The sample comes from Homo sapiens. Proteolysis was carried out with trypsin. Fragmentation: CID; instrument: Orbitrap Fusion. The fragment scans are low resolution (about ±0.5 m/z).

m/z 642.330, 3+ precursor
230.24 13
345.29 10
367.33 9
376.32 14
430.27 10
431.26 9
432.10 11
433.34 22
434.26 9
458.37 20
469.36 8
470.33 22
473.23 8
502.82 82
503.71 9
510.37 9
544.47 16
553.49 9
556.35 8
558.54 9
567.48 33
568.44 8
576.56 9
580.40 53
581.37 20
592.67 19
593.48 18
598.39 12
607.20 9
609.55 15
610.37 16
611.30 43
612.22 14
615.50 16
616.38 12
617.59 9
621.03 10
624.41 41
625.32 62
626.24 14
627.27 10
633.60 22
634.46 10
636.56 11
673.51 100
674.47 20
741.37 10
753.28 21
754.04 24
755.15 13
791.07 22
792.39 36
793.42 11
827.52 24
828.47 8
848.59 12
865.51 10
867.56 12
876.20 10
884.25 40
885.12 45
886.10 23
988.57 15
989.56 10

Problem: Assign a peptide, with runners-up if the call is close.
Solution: (tmt)-DSSRGEASNPDFGK(tmt)
Match confidence: firm, 99%
Not ruled out: none close

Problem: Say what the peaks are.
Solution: 345.29 [b1], 376.32 [y1], 433.34 [y2], 434.26 [y2 M+1], 469.36 [y11+++], 510.37 [b8++], 567.48 [b9++], 580.40 [y3], 581.37 [y3 M+1], 636.56 [precursor-H2O+++], 673.51 [b11++], 791.07 [y13++], 792.39 [y5], 793.42 [y5 M+1]

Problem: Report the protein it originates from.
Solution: Solute carrier organic anion transporter family member 4A1 (SLCO4A1, Q96BD0), residues 354 to 367.

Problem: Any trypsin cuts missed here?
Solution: Cleavage did not occur after R4; the total is 1.

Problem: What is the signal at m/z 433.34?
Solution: The ion observed at m/z 433.34 is y2. It represents the last 2 residues (GK), charge 1+.

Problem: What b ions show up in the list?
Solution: b1, b8, b9 and b11.